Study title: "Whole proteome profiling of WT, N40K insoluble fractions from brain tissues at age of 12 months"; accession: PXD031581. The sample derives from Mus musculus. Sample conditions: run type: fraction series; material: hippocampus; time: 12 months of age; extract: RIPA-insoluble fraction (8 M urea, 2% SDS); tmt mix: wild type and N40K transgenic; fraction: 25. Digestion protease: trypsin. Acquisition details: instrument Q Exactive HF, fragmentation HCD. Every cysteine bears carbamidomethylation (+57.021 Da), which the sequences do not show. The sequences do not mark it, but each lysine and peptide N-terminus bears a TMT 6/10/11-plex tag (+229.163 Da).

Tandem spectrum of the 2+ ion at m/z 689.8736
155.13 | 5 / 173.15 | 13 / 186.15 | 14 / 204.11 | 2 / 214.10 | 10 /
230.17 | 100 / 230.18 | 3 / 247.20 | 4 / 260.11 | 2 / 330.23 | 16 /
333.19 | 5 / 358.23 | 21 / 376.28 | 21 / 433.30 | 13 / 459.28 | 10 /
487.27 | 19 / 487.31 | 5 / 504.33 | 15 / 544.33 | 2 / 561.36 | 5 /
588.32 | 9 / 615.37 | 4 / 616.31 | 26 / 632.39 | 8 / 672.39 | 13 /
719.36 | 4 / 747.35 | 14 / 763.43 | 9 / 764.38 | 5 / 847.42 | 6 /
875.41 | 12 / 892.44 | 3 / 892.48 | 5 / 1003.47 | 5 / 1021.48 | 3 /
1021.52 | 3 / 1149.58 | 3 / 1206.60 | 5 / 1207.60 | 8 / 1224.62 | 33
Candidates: {"QEEMQQK": 0.99}
Mods: only the fixed ones
Matched intensity: 68%
Protein: Rho guanine nucleotide exchange factor 33 (Arhgef33, Q8BW86)
Residues: 97-103
Protein's organism: Mus musculus
Measured neutral mass: 1377.733 Da
Fragment annotation:
230.17 cleaved tag
260.11 internal MQ
330.23 a1
358.23 b1
376.28 y1
459.28 a2
487.27 b2
487.31 y2-NH3
504.33 y2
588.32 a3
615.37 y3-NH3
616.31 b3
632.39 y3
719.36 a4
747.35 b4
763.43 y4
847.42 a5
875.41 b5
892.48 y5
1003.47 b6
1021.52 y6